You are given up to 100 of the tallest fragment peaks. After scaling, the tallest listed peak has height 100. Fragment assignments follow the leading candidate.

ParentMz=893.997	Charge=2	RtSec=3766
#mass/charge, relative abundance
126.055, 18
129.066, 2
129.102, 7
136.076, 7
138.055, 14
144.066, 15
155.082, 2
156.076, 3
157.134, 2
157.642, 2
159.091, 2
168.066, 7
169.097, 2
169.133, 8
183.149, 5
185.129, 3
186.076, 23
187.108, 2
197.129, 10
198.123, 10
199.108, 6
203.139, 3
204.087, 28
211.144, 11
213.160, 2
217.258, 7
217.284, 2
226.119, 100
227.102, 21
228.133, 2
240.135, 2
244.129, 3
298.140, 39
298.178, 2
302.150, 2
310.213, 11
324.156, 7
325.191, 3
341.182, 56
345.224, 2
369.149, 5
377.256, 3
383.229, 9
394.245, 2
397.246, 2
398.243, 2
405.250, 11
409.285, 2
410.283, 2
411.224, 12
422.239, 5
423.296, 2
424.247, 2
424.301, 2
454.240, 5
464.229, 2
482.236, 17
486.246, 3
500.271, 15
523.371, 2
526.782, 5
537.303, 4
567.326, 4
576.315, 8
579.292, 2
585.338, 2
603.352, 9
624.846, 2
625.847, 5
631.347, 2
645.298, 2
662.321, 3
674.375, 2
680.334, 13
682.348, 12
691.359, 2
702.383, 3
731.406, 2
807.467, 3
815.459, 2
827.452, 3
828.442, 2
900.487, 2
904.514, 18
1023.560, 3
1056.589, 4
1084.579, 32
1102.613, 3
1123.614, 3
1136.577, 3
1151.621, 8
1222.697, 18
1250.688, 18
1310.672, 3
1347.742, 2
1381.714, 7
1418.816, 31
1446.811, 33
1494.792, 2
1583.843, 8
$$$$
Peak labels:
244.129	y2 +QP
341.182	y3 +P
537.303	y5 +PV
1123.614	y10
197.129	b2 +VP
411.224	b4 +VD
567.326	b5 +R
1023.560	b9
1151.621	b10 +Q
576.315	b10++
1250.688	b11 +V
625.847	b11++
1347.742	b12 +P
674.375	b12++
1446.811	b13 +V
226.119	y2-H2O
227.102	y2-NH3
324.156	y3-NH3
422.239	y4-H2O
454.240	b8-NH3++
169.133	a2
383.229	a4
1222.697	a11
1418.816	a13
136.076	imm Y
Sequence: VPVDRPYPVQVPVPQP
Est. probability: 99%
Alternatives: n/a
Share of listed intensity explained: 45%
Cleavages seen: 10 of 15
Organism: Hermetia illucens

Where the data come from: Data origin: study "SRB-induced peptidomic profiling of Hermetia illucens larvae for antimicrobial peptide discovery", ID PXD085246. This one is from Hermetia illucens. Sample conditions: material: whole larvae; time: fifth-instar larvae, 24 h after challenge; treatment: untreated control; extract: 8 M urea lysate, ultrafiltration filtrate (peptides). The peptides were not produced by a protease digestion step. Data were collected with HCD fragmentation on Q Exactive HF-X.